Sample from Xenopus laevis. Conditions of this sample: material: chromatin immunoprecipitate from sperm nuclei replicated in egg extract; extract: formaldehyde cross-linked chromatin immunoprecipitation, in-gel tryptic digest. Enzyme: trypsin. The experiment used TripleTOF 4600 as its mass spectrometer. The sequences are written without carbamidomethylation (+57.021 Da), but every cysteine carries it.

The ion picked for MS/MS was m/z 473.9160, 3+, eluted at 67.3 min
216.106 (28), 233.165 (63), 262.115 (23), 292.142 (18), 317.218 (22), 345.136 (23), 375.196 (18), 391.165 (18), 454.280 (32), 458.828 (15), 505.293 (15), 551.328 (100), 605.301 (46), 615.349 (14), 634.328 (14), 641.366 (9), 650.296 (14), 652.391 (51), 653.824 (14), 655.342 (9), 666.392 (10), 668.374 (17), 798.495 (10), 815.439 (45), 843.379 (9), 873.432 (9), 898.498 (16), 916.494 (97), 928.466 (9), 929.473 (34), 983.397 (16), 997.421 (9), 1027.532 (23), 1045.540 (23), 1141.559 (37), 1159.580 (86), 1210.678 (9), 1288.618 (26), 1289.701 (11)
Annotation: y3 +GLK = 317.218, y4 +H = 454.280, y5 +P = 551.328, y7 +YT = 815.439, y8 +T = 916.494, y9 +E = 1045.540, y10 +N = 1159.580, y11^2 +F = 653.824, b3 +LFN = 375.196, b5 +ET = 605.301, y9-H2O = 1027.532, y10-H2O = 1141.559, y11-H2O = 1288.618, a2 = 233.165, int(PHG) = 292.142
Proposed sequence: LFNETYTPHGLK (prob. 98%)
Mods: none
Molecular formula: C66H98N16O19
Monoisotopic mass: 1418.7194 Da
Bonds covered: 8 of 11
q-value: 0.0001
Order taken from the database: Y6-T7, G10-K12